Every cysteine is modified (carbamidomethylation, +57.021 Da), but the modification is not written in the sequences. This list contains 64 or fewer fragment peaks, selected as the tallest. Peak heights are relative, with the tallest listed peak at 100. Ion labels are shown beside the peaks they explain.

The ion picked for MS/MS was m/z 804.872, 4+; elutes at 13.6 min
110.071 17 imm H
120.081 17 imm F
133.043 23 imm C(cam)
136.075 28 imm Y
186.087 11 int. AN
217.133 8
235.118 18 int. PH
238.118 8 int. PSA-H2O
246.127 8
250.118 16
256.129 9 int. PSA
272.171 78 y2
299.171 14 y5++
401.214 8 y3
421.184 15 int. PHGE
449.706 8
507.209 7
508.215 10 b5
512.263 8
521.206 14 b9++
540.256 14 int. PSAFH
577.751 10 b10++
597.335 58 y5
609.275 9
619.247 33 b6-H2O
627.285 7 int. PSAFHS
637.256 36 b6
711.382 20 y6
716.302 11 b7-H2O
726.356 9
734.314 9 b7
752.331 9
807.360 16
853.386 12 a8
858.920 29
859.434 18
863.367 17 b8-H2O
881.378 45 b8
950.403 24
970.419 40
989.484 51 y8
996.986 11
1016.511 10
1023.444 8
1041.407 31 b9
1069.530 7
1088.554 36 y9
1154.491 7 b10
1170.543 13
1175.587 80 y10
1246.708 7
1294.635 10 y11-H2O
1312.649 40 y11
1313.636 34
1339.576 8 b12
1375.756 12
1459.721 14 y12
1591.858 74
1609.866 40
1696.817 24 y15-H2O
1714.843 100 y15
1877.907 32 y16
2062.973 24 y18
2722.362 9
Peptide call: ESPHGEPFCLANYPSAFHSVMFNPVEPR, confident
Modified residues: only the fixed ones; Calculated monoisotopic mass: 3215.4593 Da; Share of listed intensity explained: 70%; Bond coverage: 17 of 27; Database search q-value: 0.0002; Precursor neutral mass: 3215.459 Da; Order taken from the database: E1-G5, A11-N12, P14-A16, M21-F22, P24-V25, P27-R28

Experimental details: The sample: material: cells. Digestion enzyme: trypsin. Acquired on Orbitrap Fusion Lumos.